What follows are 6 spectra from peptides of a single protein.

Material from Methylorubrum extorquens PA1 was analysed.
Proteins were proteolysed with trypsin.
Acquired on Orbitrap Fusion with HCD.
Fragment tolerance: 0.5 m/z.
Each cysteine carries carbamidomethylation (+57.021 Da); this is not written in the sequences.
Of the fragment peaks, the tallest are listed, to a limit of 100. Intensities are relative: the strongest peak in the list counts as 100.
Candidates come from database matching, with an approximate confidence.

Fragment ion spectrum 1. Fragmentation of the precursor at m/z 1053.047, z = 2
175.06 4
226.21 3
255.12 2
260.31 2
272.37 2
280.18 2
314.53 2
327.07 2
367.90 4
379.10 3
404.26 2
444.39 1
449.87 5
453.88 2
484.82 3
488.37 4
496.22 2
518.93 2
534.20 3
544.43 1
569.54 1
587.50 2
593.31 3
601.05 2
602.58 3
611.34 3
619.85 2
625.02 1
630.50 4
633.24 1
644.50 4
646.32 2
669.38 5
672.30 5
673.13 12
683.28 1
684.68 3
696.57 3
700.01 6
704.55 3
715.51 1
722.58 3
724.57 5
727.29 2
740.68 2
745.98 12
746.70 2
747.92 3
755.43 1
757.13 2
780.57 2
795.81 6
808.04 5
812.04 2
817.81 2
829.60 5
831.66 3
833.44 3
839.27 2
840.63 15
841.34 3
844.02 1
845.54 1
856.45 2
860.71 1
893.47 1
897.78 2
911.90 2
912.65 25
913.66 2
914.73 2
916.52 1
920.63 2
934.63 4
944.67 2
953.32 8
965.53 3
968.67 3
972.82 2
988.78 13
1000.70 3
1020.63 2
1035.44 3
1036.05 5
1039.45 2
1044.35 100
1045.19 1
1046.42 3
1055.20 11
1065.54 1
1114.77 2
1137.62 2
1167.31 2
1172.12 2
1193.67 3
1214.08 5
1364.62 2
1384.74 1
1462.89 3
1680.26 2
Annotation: 175.06: y1+ +R, 644.50: y6+, 840.63: y8+ +PV, 968.67: y9+ +Q, 953.32: y17++, 988.78: y18++ +A, 722.58: b7+, 1000.70: b9+ +DY, 704.55: b7-H2O+, 673.13: b12-H2O++, 1044.35: p-H2O++
ID: EAPKPAKDYHQPVQGNLGR (probable, 90%)

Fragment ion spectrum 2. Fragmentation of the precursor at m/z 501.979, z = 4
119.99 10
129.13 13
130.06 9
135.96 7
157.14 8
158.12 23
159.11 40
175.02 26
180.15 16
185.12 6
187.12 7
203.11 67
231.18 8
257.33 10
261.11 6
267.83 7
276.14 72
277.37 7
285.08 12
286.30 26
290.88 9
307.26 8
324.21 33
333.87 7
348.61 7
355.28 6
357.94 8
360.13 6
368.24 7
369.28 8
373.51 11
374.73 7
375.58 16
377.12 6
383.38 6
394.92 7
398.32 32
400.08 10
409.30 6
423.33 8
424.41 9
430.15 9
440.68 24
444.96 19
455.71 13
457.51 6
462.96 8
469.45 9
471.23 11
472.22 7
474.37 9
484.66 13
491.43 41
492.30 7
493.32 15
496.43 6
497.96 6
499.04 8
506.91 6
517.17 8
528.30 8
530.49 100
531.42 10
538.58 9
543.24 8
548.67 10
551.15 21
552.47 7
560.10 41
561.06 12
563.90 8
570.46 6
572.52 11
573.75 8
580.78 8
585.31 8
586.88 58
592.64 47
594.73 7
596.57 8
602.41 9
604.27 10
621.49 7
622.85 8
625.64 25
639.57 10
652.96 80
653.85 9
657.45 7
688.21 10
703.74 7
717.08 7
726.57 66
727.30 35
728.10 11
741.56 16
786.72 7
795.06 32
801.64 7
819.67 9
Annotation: 175.02: y1+ +R, 551.15: y4+ +YGR, 276.14: y4++, 455.71: y7++ +DED, 491.43: y8++ +A, 560.10: y9++ +H, 652.96: y10++ +W, 726.57: y11++ +F, 530.49: y12+++ +H, 231.18: b2+ +MV, 203.11: a2+, 795.06: y6+ or y12++, 119.99: imm(F), 135.96: imm(Y), 159.11: imm(W)
ID: MVWHFWHADEDYGRR (confident, 99%)

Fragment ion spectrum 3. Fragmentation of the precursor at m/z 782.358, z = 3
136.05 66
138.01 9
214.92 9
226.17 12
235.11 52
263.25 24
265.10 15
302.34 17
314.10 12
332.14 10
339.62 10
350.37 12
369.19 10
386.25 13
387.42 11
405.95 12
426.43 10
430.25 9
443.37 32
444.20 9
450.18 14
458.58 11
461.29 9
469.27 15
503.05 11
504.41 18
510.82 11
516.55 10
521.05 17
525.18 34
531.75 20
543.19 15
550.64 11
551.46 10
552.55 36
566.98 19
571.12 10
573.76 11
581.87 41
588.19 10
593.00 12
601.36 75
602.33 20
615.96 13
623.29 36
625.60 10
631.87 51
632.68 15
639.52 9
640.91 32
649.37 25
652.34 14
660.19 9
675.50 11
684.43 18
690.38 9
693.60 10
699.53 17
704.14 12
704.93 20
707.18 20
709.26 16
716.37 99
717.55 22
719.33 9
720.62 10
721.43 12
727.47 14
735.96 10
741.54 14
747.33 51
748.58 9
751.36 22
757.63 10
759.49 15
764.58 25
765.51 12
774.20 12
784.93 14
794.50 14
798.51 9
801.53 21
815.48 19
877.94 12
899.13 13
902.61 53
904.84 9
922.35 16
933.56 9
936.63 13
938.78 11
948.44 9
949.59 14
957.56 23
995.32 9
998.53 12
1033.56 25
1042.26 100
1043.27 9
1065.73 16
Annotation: 386.25: y3+ +PNR, 443.37: y4+ +G, 601.36: y6+ +GT, 716.37: y7+ +D, 815.48: y8+ +V, 902.61: y9+ +S, 649.37: y12++ +MTY, 998.53: y18++, 1042.26: y19++ +S, 263.25: b2+ +VY, 525.18: b9++, 640.91: b11++ +MT, 798.51: y8-NH3+, 631.87: b11-H2O++, 235.11: a2+, 136.05: imm(Y), 444.20: y4+ M+1, 602.33: y6+ M+1, 717.55: y7+ M+1
ID: VYSNQRDGQMTYSVDGTGPNR (confident, 99%)

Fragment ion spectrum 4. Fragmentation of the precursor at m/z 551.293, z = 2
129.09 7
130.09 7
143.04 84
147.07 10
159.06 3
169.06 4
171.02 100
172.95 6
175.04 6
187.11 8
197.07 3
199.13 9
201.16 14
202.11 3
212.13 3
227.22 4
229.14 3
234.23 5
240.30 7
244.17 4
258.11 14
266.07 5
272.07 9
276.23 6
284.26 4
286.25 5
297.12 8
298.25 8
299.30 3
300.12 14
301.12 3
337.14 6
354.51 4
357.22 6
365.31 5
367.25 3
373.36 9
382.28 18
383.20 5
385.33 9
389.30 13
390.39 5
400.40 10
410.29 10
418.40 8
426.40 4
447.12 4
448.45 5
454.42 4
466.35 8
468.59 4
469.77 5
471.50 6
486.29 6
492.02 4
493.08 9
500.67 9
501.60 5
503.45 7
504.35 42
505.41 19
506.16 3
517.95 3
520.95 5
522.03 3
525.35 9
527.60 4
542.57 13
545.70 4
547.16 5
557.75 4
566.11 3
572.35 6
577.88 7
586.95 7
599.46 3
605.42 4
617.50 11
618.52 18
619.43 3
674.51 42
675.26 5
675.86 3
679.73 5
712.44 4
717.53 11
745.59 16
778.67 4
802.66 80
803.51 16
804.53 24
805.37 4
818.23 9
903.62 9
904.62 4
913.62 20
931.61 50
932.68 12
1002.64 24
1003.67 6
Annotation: 147.07: y1+ +K, 276.23: y2+ +E, 389.30: y3+ +L, 504.35: y4+ +D, 617.50: y5+ +I, 674.51: y6+ +G, 745.59: y7+ +A, 373.36: y7++, 802.66: y8+ +G, 931.61: y9+ +E, 466.35: y9++, 1002.64: y10+ +A, 171.02: b2+ +VA, 300.12: b3+ +E, 357.22: b4+ +G, 599.46: y5-H2O+, 913.62: y9-H2O+, 410.29: b5-H2O+, 143.04: a2+, 542.57: p-H2O++, 390.39: y3+ M+1, 505.41: y4+ M+1, 803.51: y8+ M+1, 932.68: y9+ M+1, 1003.67: y10+ M+1
ID: VAEGAGIDLEK (confident, 99%)

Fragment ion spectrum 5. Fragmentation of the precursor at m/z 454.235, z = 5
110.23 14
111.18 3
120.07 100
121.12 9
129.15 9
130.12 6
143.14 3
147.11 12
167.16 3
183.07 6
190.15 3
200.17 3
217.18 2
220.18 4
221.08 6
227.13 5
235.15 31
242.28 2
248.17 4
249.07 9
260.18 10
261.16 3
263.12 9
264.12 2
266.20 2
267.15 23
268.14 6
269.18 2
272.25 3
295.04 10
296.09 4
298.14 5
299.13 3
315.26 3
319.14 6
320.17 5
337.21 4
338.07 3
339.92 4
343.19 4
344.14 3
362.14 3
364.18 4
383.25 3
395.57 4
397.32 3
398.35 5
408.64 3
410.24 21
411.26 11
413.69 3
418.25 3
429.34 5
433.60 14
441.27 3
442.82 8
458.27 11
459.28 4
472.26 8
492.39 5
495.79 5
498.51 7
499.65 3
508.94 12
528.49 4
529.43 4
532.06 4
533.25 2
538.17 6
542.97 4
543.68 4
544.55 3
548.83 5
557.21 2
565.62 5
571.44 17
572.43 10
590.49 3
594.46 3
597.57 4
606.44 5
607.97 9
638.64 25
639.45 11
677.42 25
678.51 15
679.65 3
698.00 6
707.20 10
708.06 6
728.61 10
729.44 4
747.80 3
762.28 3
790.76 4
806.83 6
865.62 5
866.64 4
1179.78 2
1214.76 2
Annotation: 147.11: y1+ +K, 260.18: y2+ +L, 397.32: y3+ +H, 728.61: y6+ +MVT, 865.62: y7+ +H, 433.60: y7++, 638.64: y11++, 707.20: y12++ +H, 295.04: b2+ +FF, 410.24: b3+ +D, 557.21: b4+ +F, 129.15: y1-H2O+, 267.15: a2+, 110.23: imm(H), 120.07: imm(F), 729.44: y6+ M+1
ID: FFDFVAQHPEAIHMVTHLK (confident, 99%)

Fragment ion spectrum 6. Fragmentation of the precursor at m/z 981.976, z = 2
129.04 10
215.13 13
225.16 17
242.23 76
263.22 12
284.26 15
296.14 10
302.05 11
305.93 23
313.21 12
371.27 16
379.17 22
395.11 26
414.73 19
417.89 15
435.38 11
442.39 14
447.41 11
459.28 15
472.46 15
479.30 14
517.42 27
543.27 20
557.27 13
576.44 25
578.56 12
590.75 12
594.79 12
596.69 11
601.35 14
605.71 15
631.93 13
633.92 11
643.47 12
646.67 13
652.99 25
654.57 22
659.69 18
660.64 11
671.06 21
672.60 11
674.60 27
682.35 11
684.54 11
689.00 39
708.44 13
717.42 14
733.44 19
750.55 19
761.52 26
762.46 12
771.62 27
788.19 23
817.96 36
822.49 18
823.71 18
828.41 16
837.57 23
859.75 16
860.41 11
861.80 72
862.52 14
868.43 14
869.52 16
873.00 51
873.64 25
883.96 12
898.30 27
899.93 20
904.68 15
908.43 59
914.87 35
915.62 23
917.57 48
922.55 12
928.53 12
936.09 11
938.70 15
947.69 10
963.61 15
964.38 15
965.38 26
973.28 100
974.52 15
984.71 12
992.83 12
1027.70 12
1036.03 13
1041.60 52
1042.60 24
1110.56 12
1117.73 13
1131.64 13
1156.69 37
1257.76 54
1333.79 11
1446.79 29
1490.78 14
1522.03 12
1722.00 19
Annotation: 517.42: y5+, 654.57: y6+ +H, 984.71: y10+, 1041.60: y11+ +G, 1156.69: y12+ +D, 1257.76: y13+ +T, 761.52: y15++ +TY, 1722.00: y17+ +AE, 861.80: y17++, 242.23: b2+ +LQ, 313.21: b3+ +A, 442.39: b4+ +E, 543.27: b5+ +T, 922.55: b8+ +YTD, 1446.79: b14+, 873.00: b17++ +KVA, 908.43: b18++ +A, 371.27: y4-H2O+, 708.44: y7-NH3+, 225.16: b2-NH3+, 973.28: p-H2O++, 1042.60: y11+ M+1
ID: LQAETYTDGSTAAHKVAAE (confident, 99%)

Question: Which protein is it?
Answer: Catalase (katA, A0A1S1NVM4).

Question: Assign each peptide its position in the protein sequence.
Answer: FFDFVAQHPEAIHMVTHLK (168-186), VYSNQRDGQMTYSVDGTGPNR (370-390), EAPKPAKDYHQPVQGNLGR (405-423), MVWHFWHADEDYGRR (470-484), VAEGAGIDLEK (485-495), LQAETYTDGSTAAHKVAAE (512-530).

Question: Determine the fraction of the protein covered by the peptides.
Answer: 20% (104 of 530 residues).